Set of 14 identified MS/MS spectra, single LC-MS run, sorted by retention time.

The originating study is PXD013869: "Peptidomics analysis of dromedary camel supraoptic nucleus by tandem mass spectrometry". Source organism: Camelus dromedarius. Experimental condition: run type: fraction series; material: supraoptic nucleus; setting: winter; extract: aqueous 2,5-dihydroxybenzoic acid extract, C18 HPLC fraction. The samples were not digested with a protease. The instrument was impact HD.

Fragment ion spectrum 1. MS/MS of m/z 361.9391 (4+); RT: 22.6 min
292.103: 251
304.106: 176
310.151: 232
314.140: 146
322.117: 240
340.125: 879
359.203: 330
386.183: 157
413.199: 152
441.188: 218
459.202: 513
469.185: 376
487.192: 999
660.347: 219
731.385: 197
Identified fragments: int. ATH (310.151); b3-H2O+ (322.117); b3+ (340.125); int. THF (386.183); a4+ (459.202); b4-H2O+ (469.185); b4+ (487.192); y5+ (660.347); y6+ (731.385)
Best match: HDSFVKATHFQK (90%)
Mass error: +1.0 ppm

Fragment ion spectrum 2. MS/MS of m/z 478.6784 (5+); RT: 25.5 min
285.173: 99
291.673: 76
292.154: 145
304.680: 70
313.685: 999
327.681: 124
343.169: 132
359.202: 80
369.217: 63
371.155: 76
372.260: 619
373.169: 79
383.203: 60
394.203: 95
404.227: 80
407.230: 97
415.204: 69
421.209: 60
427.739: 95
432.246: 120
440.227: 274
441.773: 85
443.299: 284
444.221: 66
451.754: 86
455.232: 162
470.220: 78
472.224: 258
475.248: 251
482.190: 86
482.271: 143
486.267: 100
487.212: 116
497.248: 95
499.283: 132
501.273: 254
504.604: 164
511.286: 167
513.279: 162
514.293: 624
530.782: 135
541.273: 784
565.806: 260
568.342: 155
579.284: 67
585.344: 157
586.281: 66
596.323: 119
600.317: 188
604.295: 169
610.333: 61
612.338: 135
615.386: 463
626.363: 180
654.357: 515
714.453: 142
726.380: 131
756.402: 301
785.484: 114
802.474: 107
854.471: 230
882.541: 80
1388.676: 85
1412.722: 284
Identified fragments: b6++ (327.681); y3+ (372.260); int. PER (383.203); b4+ (440.227); y9++ (441.773); y4+ (443.299); int. PAVTAA (511.286); a5+ (513.279); b5+ (541.273); y6+ (615.386); a6+ (626.363); b6+ (654.357); y7+ (714.453); int. PITREE (726.380); y8+ (785.484); y9+ (882.541)
Best match: GPERTIPITREEKPAVTAAPKK (90%)
Mass error: +2.8 ppm

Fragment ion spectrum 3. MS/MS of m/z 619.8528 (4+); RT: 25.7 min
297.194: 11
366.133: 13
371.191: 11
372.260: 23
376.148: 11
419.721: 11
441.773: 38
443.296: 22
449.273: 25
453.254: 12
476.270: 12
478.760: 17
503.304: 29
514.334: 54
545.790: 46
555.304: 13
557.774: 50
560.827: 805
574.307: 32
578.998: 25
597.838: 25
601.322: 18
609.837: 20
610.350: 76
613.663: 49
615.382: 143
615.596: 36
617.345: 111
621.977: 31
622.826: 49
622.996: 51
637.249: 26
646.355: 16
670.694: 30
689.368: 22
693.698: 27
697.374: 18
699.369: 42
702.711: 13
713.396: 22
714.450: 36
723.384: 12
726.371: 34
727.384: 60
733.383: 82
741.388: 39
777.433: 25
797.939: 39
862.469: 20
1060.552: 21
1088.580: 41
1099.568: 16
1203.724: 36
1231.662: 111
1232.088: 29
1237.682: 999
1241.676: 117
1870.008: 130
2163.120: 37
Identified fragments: y3+ (372.260); b8++ (419.721); y9++ (441.773); y4+ (443.296); b9++ (476.270); y5+ (514.334); y6+ (615.382); precursor-NH3++++ (615.596); a7+ (713.396); y7+ (714.450); b7-H2O+ (723.384); b7+ (741.388); b22+++ (777.433)
Best match: SGPERTIPITREEKPAVTAAPKK (90%)
Mass error: +0.5 ppm

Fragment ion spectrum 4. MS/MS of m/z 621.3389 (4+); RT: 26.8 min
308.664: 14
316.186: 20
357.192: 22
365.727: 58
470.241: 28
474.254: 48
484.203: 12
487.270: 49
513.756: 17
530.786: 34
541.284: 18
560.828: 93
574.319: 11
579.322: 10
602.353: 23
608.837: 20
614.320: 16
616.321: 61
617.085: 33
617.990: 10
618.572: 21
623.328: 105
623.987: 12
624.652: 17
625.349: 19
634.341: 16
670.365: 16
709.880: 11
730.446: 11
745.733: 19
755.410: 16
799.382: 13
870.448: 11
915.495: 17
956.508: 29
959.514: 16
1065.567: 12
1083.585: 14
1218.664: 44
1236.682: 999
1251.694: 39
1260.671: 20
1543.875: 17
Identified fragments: b5++ (308.664); b6++ (357.192); y6++ (365.727); b8++ (470.241); y4+ (474.254); y9++ (487.270); b9++ (513.756); y5+ (602.353); b5+ (616.321); precursor-NH3++++ (617.085); b11++ (634.341); b18+++ (670.365); y6+ (730.446); b20+++ (745.733); b13++ (755.410); y9-NH3+ (956.508); y14+ (1543.875)
Best match: PAYRQPPESLKLEAGDKKPETK (90%)
Mass error: +1.5 ppm

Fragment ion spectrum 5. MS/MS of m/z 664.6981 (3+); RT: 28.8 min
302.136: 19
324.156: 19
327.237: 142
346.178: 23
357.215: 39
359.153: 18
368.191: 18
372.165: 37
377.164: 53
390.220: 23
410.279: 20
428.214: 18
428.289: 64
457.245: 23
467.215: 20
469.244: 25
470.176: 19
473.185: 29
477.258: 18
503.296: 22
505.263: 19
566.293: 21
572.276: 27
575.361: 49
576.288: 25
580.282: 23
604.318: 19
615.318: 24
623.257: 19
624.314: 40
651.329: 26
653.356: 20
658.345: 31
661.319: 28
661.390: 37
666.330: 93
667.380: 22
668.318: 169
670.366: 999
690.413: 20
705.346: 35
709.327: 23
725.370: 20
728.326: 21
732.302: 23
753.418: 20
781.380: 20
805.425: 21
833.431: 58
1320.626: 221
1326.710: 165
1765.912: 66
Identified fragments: b3+ (327.237); y3-H2O+ (359.153); y3+ (377.164); b4-H2O+ (410.279); b4+ (428.289); y4+ (505.263); b5+ (575.361); y5+ (576.288); y6+ (705.346); y7+ (833.431)
Best match: VKVTFNSALAQKEAKKDD (90%)
Mass error: +1.9 ppm

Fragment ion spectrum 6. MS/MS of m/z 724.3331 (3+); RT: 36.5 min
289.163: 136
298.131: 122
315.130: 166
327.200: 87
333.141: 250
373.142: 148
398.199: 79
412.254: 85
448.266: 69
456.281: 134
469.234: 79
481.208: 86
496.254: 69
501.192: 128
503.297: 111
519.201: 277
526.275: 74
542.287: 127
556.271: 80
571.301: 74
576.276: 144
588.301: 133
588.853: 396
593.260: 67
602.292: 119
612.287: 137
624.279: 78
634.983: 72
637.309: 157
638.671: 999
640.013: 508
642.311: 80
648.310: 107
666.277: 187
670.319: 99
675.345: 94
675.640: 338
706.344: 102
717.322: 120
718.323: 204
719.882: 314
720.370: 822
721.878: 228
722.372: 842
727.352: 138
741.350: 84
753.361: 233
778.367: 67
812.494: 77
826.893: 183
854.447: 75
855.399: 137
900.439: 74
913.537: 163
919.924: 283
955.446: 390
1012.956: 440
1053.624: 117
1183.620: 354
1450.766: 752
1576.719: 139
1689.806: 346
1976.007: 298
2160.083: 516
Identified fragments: y3-H2O+ (315.130); y3+ (333.141); y5-H2O+ (501.192); y5+ (519.201); b10-H2O++ (637.309); y6+ (666.277); precursor-H2O+++ (718.323); b12++ (753.361); b13++ (826.893); b14++ (855.399); b15++ (919.924); b16++ (955.446); b17++ (1012.956)
Best match: DFENMKRKQNDVFGEADQ (90%)
Mass error: +1.2 ppm

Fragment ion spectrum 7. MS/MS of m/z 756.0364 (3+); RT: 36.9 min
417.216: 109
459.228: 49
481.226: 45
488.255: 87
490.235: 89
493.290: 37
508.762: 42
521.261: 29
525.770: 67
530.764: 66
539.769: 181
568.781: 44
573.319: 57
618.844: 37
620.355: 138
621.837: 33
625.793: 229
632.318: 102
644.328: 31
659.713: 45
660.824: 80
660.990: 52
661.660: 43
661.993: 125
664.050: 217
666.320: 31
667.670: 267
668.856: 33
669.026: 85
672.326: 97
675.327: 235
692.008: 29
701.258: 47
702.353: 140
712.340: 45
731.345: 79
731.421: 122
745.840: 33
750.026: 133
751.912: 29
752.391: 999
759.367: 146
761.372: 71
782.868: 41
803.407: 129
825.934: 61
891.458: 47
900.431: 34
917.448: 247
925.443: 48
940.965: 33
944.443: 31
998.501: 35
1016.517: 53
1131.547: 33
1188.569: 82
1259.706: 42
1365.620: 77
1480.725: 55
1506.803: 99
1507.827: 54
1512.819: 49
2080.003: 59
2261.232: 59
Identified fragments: y4+ (417.216); y8++ (459.228); b8-H2O++ (481.226); b8++ (490.235); y9++ (508.762); b9-H2O++ (530.764); b9++ (539.769); y5+ (573.319); b11++ (625.793); b12-H2O++ (666.320); b12++ (675.327); y6+ (702.353); precursor-H2O+++ (750.026); b14++ (782.868); y7+ (803.407); y8-NH3+ (900.431); y8+ (917.448); b16++ (925.443); y9-H2O+ (998.501); y9+ (1016.517); y10+ (1131.547); y11+ (1188.569)
Best match: YSHYKQATVGDVNTERPGML (90%)
Mass error: +1.1 ppm

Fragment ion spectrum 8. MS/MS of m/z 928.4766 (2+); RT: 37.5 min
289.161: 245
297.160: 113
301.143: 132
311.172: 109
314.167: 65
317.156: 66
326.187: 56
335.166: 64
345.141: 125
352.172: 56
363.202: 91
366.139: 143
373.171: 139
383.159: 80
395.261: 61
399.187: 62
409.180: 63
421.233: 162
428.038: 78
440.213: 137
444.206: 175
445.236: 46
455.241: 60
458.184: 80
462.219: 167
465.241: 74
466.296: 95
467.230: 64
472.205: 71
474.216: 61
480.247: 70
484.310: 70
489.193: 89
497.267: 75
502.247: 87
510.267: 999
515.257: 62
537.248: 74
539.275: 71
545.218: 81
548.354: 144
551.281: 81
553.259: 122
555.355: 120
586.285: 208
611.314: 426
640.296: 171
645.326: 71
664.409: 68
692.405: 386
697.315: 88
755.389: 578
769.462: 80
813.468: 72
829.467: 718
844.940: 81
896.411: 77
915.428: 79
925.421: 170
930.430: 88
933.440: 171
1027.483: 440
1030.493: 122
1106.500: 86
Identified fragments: b4-H2O+ (395.261); b5+ (484.310); y5+ (510.267); b6+ (555.355); y6+ (611.314); a7+ (664.409); b7+ (692.405); b8+ (829.467); y9+ (930.430); y10+ (1027.483)
Best match: LVTVAAHHPGDFTPSVHA (90%)
Mass error: +0.5 ppm

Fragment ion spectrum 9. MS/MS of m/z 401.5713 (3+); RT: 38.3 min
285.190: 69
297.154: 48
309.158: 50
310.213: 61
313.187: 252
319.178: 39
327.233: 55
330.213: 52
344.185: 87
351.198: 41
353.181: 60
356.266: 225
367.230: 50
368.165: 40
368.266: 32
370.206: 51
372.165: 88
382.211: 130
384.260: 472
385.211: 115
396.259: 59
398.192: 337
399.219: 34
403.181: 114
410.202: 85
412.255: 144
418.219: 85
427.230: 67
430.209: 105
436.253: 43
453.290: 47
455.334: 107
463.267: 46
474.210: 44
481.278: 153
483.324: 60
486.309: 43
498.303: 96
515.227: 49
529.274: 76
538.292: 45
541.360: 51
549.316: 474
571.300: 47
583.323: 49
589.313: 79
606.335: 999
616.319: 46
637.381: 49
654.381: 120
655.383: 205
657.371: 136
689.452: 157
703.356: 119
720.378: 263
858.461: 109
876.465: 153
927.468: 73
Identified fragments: int. KVG (285.190); b3-NH3+ (310.213); b3+ (327.233); a4+ (356.266); b4-NH3+ (367.230); int. VGVN (370.206); b4+ (384.260); int. GFGR (418.219); a5+ (455.334); b5+ (483.324); y5+ (549.316); y6-NH3+ (589.313); y6+ (606.335); b7+ (654.381); y7-NH3+ (703.356); y7+ (720.378); y9+ (876.465)
Best match: VKVGVNGFGRIG (90%)
Mass error: -0.9 ppm

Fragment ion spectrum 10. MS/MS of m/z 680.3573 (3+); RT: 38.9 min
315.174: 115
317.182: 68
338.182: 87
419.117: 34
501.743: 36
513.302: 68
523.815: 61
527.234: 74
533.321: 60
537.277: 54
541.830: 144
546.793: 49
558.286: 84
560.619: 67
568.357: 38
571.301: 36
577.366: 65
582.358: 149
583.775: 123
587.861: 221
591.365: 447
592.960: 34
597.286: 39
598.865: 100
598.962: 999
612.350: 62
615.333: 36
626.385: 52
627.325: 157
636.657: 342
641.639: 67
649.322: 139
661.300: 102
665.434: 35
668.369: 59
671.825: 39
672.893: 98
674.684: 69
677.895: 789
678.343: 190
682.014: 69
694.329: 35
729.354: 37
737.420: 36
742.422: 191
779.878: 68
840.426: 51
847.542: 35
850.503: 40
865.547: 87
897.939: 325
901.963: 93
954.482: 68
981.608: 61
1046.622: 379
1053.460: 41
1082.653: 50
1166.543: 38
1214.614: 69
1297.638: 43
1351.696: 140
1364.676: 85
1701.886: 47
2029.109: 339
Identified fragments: b6++ (315.174); b3+ (338.182); y13++ (649.322); precursor-NH3+++ (674.684); b7+ (742.422); b17++ (840.426); b18++ (897.939); y18++ (901.963); b19++ (954.482); y13+ (1297.638); y17+ (1701.886)
Best match: HVTPPPIPKSTHGGSDADIL (90%)
Mass error: +0.8 ppm

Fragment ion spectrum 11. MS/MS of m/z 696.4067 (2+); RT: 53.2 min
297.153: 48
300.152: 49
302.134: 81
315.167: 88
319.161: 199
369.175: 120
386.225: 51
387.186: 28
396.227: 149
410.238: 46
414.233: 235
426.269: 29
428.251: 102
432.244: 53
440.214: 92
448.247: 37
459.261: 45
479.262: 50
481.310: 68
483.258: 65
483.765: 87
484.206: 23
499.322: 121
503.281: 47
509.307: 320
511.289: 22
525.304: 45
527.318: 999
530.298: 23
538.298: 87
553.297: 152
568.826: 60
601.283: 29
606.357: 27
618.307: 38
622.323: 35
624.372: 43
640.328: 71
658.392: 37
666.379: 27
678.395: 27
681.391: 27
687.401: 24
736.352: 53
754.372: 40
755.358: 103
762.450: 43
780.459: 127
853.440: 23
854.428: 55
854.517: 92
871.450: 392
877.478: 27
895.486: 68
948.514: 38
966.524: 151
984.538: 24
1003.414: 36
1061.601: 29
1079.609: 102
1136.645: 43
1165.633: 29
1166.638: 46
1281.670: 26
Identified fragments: b5+ (410.238); y4+ (459.261); y5+ (530.298); b6+ (538.298); y11++ (568.826); y6+ (658.392); precursor-H2O++ (687.401); y8+ (854.517); y11+ (1136.645)
Best match: AALPGQPVKAPVML (90%)
Mass error: -1.3 ppm

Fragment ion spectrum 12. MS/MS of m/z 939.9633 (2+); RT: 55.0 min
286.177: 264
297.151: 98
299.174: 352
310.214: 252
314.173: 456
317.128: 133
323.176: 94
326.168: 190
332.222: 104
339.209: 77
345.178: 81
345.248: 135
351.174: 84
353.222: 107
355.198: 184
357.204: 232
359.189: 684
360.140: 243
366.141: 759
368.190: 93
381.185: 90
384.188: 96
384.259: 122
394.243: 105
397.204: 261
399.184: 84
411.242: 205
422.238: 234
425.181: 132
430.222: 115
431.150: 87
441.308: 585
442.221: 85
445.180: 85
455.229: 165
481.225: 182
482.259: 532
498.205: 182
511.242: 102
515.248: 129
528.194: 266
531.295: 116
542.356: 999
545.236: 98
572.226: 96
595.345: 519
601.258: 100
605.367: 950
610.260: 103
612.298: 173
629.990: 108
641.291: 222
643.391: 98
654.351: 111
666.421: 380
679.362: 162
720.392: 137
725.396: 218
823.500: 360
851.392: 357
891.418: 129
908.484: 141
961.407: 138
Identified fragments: a3+ (286.177); b3+ (314.173); y3+ (345.248); b5+ (482.259); b6+ (595.345); y5+ (605.367); y6+ (720.392); y8+ (908.484)
Best match: AELPALDM[Oxidation]GGTSDPYVKV (90%)
Mass error: +2.1 ppm

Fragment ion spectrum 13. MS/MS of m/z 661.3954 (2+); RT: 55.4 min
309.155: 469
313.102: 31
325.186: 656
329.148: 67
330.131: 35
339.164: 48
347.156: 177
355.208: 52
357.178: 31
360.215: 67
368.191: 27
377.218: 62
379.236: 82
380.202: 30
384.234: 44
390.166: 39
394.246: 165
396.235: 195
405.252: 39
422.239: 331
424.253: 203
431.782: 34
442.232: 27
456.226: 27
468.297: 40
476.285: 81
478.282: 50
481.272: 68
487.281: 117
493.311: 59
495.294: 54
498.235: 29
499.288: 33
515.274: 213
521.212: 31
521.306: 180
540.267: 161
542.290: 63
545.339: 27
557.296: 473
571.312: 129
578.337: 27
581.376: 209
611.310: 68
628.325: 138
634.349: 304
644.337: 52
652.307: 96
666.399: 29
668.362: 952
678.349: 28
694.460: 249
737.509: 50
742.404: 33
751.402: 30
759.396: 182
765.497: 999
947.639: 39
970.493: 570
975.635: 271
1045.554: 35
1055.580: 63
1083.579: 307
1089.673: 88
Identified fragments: int. PIN (325.186); y3-H2O+ (329.148); y3-NH3+ (330.131); y3+ (347.156); b3+ (355.208); int. PINV (424.253); b8++ (431.782); y4-H2O+ (442.232); b4+ (468.297); y5-NH3+ (540.267); b10++ (545.339); y5+ (557.296); b5+ (581.376); y6-NH3+ (611.310); y6+ (628.325); b6+ (694.460); b7+ (765.497); a9+ (947.639); b9+ (975.635); b10+ (1089.673)
Best match: PTRIILAPINVD (99%)
Mass error: -0.2 ppm

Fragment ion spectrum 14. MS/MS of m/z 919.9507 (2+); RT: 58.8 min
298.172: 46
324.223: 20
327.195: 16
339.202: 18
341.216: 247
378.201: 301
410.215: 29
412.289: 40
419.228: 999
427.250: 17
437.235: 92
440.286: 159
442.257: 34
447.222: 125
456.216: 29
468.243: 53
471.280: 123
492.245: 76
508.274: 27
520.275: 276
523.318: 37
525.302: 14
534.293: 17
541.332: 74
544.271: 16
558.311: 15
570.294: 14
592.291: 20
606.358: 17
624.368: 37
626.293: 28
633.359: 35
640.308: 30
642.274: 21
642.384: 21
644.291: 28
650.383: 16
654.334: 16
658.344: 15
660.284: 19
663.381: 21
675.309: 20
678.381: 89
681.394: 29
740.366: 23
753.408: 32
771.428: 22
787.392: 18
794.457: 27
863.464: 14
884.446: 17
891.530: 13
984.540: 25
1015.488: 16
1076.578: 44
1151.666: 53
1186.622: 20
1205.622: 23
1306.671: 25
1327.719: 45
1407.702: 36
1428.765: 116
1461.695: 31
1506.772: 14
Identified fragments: y3+ (378.201); a4+ (419.228); b4+ (447.222); y4+ (492.245); b5+ (544.271); y6+ (740.366); b7+ (787.392); b8+ (884.446); b13+ (1461.695)
Best match: FALDPDKPTNFTNPVY (90%)
Mass error: -1.0 ppm